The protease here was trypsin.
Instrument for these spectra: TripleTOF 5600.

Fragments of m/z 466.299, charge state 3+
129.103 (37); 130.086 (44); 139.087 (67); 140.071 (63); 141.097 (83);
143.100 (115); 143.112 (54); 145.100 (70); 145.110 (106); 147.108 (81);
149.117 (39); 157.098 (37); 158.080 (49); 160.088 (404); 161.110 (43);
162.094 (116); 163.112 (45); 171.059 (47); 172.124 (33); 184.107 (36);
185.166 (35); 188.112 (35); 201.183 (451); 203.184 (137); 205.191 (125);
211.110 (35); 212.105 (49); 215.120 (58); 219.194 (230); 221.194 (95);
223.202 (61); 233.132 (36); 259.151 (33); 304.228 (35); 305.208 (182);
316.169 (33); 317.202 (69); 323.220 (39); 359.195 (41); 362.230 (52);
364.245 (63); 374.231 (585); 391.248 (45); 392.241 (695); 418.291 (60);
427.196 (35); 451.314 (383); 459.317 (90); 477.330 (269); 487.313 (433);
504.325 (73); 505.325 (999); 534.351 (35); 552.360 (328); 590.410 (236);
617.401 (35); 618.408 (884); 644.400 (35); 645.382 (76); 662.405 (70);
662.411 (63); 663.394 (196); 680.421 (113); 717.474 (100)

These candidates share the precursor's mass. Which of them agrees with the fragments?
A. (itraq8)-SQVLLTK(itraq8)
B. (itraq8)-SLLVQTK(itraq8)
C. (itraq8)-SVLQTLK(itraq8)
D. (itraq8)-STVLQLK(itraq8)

The answer is B. Matched b and y ion counts: 3 for A, 7 for B, 2 for C and 2 for D.

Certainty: 0.99
Annotation:
- whole tag, 305.208
- a1, 364.245
- b1, 392.241
- y1, 451.314
- a2, 477.330
- b2-H2O, 487.313
- b2, 505.325
- y2-H2O, 534.351
- y2, 552.360
- a3, 590.410
- b3, 618.408
- y3-H2O, 662.411
- y3-NH3, 663.394
- y3, 680.421
- b4, 717.474